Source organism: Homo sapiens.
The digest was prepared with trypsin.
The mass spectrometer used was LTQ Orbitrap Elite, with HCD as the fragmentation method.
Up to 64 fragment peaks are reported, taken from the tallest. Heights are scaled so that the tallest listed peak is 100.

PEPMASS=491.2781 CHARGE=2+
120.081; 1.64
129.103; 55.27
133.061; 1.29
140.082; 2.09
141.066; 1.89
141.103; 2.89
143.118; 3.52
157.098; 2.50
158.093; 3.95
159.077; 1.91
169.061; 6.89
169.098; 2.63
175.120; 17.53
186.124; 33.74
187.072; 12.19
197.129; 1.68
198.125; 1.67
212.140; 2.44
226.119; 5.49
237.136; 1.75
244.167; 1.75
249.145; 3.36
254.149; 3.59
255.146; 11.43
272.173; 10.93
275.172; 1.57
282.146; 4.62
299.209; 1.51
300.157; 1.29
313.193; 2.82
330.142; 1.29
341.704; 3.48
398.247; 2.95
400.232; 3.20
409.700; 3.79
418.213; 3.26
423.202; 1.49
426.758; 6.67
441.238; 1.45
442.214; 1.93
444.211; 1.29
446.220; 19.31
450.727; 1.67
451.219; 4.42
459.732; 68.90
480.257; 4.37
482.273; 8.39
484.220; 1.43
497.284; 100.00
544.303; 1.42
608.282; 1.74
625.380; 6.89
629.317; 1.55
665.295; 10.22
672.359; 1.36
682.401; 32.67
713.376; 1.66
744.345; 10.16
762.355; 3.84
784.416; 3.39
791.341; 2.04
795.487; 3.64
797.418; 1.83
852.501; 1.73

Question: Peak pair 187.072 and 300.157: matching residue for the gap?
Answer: A residue mass of 113.084, that of leucine or isoleucine (L/I), matches the observed gap of 113.085.

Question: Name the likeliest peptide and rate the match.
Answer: EGLGKPQPR
Confidence in the match: almost certain
Competing matches: n/a

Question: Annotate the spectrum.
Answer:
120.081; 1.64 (?)
129.103; 55.27 (?)
133.061; 1.29 (?)
140.082; 2.09 (?)
141.066; 1.89 (?)
141.103; 2.89 (?)
143.118; 3.52 (?)
157.098; 2.50 (?)
158.093; 3.95 (y1-NH3)
159.077; 1.91 (a2)
169.061; 6.89 (b2-H2O)
169.098; 2.63 (?)
175.120; 17.53 (y1)
186.124; 33.74 (int GK)
187.072; 12.19 (b2)
197.129; 1.68 (?)
198.125; 1.67 (int PQ-CO)
212.140; 2.44 (?)
226.119; 5.49 (int PQ)
237.136; 1.75 (?)
244.167; 1.75 (?)
249.145; 3.36 (y4²⁺)
254.149; 3.59 (?)
255.146; 11.43 (y2-NH3)
272.173; 10.93 (y2)
275.172; 1.57 (?)
282.146; 4.62 (b3-H2O)
299.209; 1.51 (int LGK)
300.157; 1.29 (b3)
313.193; 2.82 (y5²⁺)
330.142; 1.29 (?)
341.704; 3.48 (y6²⁺)
398.247; 2.95 (y7²⁺)
400.232; 3.20 (y3)
409.700; 3.79 (?)
418.213; 3.26 (?)
423.202; 1.49 (?)
426.758; 6.67 (y8²⁺)
441.238; 1.45 (?)
442.214; 1.93 (?)
444.211; 1.29 (?)
446.220; 19.31 (?)
450.727; 1.67 (?)
451.219; 4.42 (?)
459.732; 68.90 (?)
480.257; 4.37 (y4-NH3)
482.273; 8.39 (precursor-H2O²⁺)
484.220; 1.43 (?)
497.284; 100.00 (y4)
544.303; 1.42 (?)
608.282; 1.74 (?)
625.380; 6.89 (y5)
629.317; 1.55 (?)
665.295; 10.22 (?)
672.359; 1.36 (?)
682.401; 32.67 (y6)
713.376; 1.66 (?)
744.345; 10.16 (?)
762.355; 3.84 (?)
784.416; 3.39 (?)
791.341; 2.04 (?)
795.487; 3.64 (y7)
797.418; 1.83 (?)
852.501; 1.73 (y8)

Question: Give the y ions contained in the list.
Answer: y1, y2, y3, y4, y5, y6, y7 and y8.

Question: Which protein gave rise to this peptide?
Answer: Zinc finger protein 48 (ZNF48, Q96MX3), residues 83 to 91.

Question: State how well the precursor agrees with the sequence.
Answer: The m/z should be 491.2774 in theory, so the error is +1.3 ppm.

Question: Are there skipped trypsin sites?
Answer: No.